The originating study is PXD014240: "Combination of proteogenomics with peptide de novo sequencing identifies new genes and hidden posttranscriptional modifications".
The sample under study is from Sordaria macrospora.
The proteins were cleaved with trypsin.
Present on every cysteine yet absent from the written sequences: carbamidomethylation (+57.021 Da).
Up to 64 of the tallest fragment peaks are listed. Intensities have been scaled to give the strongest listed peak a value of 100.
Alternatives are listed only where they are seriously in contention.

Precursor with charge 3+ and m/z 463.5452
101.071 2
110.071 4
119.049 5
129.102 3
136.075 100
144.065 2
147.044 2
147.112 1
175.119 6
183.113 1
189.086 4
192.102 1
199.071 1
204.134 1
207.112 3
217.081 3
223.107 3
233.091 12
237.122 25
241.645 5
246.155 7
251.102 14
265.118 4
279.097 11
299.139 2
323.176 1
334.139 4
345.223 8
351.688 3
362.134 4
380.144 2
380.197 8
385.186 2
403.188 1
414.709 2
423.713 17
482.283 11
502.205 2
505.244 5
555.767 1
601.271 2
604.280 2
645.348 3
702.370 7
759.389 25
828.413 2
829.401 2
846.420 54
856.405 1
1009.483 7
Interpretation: YDTYSGGYHVAR (99%)
Calculated mass: 1387.6157 Da
Mass error: -1.4 ppm
Explained intensity: 87%
Cleavages seen: 10 of 11
Species: Sordaria macrospora
Order taken from the database: Y1-D2
Fragment matches:
175.12: y1
246.16: y2
345.22: y3
482.28: y4
241.65: y4++
645.35: y5
323.18: y5++
702.37: y6
351.69: y6++
759.39: y7
380.20: y7++
846.42: y8
423.71: y8++
1009.48: y9
505.24: y9++
555.77: y10++
279.10: b2
380.14: b3
828.41: y8-H2O
829.40: y8-NH3
414.71: y8-H2O++
604.28: y11-H2O++
362.13: b3-H2O
251.10: a2
189.09: int. DT-CO
199.07: int. DT-H2O
217.08: int. DT
237.12: int. TY-CO
265.12: int. TY
110.07: imm(H)
136.08: imm(Y)